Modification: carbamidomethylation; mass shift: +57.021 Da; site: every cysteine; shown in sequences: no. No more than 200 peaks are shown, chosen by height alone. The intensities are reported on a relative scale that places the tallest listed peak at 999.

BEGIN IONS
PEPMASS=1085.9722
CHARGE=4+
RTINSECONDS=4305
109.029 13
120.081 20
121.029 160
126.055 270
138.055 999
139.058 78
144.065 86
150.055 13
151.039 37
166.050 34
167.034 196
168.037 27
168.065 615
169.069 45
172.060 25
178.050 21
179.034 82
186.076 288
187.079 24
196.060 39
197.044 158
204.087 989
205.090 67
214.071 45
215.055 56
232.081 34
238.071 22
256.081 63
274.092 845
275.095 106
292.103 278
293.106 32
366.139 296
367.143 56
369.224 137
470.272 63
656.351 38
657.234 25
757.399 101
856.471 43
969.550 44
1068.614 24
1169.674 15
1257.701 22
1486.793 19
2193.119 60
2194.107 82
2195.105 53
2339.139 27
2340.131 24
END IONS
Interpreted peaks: none
Best hit: unassigned
Precursor neutral mass: 4339.860 Da

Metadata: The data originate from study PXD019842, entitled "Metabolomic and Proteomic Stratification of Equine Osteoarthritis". Sample source (organism): Equus caballus. Proteolytic enzyme: trypsin. The mass spectrometer used for acquisition was Q Exactive.